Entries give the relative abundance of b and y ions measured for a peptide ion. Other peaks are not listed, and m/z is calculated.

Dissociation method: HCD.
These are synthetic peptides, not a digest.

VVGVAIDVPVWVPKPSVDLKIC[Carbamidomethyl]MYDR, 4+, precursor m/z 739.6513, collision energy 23
175.119 11 y1
199.144 87 b2
256.166 68 b3
355.234 47 b4
426.271 21 b5
429.186 2 y6^2
493.233 2 y7^2
539.355 11 b6
549.775 27 y8^2
574.629 2 y14^3
654.382 8 b7
669.678 5 y16^3
702.701 3 y17^3
735.052 82 y18^3
744.280 6 y5
748.865 8 y12^2
753.451 6 b8
768.074 27 y19^3
806.417 55 y20^3
844.111 53 y21^3
857.364 5 y6
861.439 35 y14^2
867.790 100 y22^3
900.813 6 y23^3
910.974 10 y15^2
919.820 82 y24^3
1004.013 18 y16^2
1053.547 5 y17^2
1102.074 98 y18^2
1151.608 6 y19^2
1209.121 16 y20^2
1265.663 3 y21^2
1301.182 3 y22^2

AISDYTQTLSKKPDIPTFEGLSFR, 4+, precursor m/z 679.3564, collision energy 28
175.119 8 y1
185.128 28 b2
272.160 3 b3
322.187 4 y2
409.219 17 y3
428.222 3 y7^2
522.303 6 y4
527.272 17 y9^2
579.325 40 y5
641.327 3 y11^2
689.854 1 y12^2
708.367 19 y6
722.392 4 y19^3
753.901 1 y13^2
776.746 7 y20^3
798.413 1 b22^3
815.088 8 y21^3
844.099 100 y22^3
855.436 12 y7
861.465 4 y15^2
881.794 1 y23^3
918.007 4 y16^2
930.491 4 b17^2
956.484 7 y8
968.531 4 y17^2
1004.025 1 b18^2
1053.536 17 y9
1068.547 1 b19^2
1097.057 3 b20^2
1153.599 1 b21^2
1166.620 3 y10
1378.700 3 y12

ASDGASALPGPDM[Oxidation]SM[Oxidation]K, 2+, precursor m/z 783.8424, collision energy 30
159.076 2 b2
274.103 1 b3
331.125 7 b4
381.180 1 y3
402.162 8 b5
447.688 3 y8^2
489.194 5 b6
528.216 4 y4
560.231 11 b7
673.315 7 b8
740.295 4 y6
797.317 6 y7
894.370 100 y8
1007.454 12 y9
1078.491 5 y10
1165.523 7 y11

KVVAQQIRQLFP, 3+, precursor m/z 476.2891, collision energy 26
116.071 100 y1
228.171 2 b2
263.139 7 y2
327.239 2 b3
398.276 1 b4
462.293 3 b8^2
526.322 43 b9^2
582.864 96 b10^2
654.393 2 b6
656.398 53 b11^2
660.383 1 y5

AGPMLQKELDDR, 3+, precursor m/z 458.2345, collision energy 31
129.066 28 b2
175.119 43 y1
226.119 21 b3
259.632 2 y4^2
290.146 100 y2
357.159 3 b4
388.201 20 y6^2
405.173 41 y3
452.230 16 y7^2
470.243 15 b5
508.772 67 y8^2
518.257 56 y4
574.292 97 y9^2
622.819 52 y10^2
647.299 60 y5
651.330 48 y11^2
775.394 55 y6
855.439 2 b8
903.453 26 y7
1016.537 16 y8
1147.578 5 y9

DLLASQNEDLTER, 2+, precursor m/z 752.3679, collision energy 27
175.119 6 y1
229.118 92 b2
304.162 7 y2
342.202 82 b3
405.209 19 y3
413.239 28 b4
500.271 7 b5
502.736 4 y8^2
518.293 11 y4
546.252 12 y9^2
581.770 7 y10^2
628.330 2 b6
633.320 16 y5
638.312 26 y11^2
742.373 2 b7
762.363 16 y6
871.416 2 b8
876.406 44 y7
986.443 4 b9
1004.464 26 y8
1091.496 100 y9
1162.533 80 y10
1275.618 10 y11

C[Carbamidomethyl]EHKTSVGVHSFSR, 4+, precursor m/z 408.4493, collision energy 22
175.119 9 y1
248.629 14 y4^2
262.151 15 y2
278.121 33 b4^2
290.081 13 b2
317.159 30 y5^2
328.645 24 b5^2
359.521 6 y10^3
366.693 4 y6^2
372.161 6 b6^2
379.182 49 b10^3
395.204 62 y7^2
402.219 52 y11^3
421.695 7 b7^2
427.139 14 b3
444.738 47 y8^2
447.906 78 y12^3
450.206 7 b8^2
488.254 69 y9^2
490.920 10 y13^3
496.251 100 y4
499.740 54 b9^2
538.778 40 y10^2
555.234 30 b4
568.269 13 b10^2
633.310 16 y5
789.400 5 y7
899.404 4 b8